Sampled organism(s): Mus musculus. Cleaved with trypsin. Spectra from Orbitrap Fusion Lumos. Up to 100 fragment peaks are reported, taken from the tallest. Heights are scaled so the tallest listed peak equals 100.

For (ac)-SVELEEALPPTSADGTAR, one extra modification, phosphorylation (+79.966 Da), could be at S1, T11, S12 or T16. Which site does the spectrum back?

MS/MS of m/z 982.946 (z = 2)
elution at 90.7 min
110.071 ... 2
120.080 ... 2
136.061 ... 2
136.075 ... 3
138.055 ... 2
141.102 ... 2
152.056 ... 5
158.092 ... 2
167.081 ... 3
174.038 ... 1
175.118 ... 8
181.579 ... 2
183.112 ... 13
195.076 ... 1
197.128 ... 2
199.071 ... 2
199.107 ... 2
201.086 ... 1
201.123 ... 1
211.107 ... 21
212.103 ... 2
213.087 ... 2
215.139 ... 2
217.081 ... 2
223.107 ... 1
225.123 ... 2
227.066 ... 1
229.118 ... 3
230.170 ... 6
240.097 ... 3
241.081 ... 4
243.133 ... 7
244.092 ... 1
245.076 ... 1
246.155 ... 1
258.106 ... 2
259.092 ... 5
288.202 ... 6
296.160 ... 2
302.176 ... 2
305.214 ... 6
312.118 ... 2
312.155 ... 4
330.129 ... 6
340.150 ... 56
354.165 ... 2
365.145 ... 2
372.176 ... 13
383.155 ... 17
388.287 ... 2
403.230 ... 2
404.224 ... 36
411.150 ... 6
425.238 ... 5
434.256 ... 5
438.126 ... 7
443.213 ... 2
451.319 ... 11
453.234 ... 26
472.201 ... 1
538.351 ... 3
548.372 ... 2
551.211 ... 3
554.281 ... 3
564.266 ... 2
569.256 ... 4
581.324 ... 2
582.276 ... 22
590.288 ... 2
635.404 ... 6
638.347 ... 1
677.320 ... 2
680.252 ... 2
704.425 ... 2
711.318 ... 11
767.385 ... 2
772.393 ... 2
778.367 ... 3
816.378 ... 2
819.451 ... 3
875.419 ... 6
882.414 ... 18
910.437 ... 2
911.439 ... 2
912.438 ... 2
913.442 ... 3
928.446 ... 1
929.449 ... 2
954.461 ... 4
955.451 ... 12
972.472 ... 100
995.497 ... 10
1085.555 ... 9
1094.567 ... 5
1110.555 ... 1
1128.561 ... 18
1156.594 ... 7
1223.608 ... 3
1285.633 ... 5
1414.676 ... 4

The assignment to S1 agrees with y10 at 972.472, y11 at 1085.555 and y12 at 1156.594, while the assignment to T11 does not. Fits S1, not S12: y10 at 972.472, y11 at 1085.555 and y12 at 1156.594. When tested against y4 at 404.224, y10 at 972.472 and y11 at 1085.555, the placement at S1 holds and the placement at T16 does not. The modification resides on S1; written in full, (ac)-S(ph)VELEEALPPTSADGTAR.

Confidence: almost certain
What each peak is: 972.47 y10 | 340.15 b3-H3PO4 | 404.22 y4 | 453.23 b4-H3PO4 | 582.28 b5-H3PO4 | 211.11 b2-H3PO4 | 372.18 internal ELE | 955.45 y10-NH3 | 711.32 b6-H3PO4 | 1085.56 y11 | 175.12 y1 | 1156.59 y12 | 438.13 b3 | 243.13 internal EL | 875.42 y9 | 330.13 internal EEA | 1285.63 y13 | 259.09 internal EE | 954.46 y10-H2O | 569.26 internal PPTSAD | 1414.68 y14 | 241.08 internal EE-H2O | 551.21 b4 | 778.37 y8 | 229.12 internal VE | 215.14 internal EL-CO | 199.11 internal PT | 680.25 b5 | 443.21 internal LEEA | 296.16 internal PPT | 354.17 internal ELE-H2O | 677.32 y7 | 312.12 internal EEA-H2O | 590.29 y6 | 158.09 y1-NH3 | 225.12 internal EL-H2O | 246.16 y2 | 244.09 internal ADG | 201.09 internal EA | 201.12 internal VE-CO | 472.20 internal PTSAD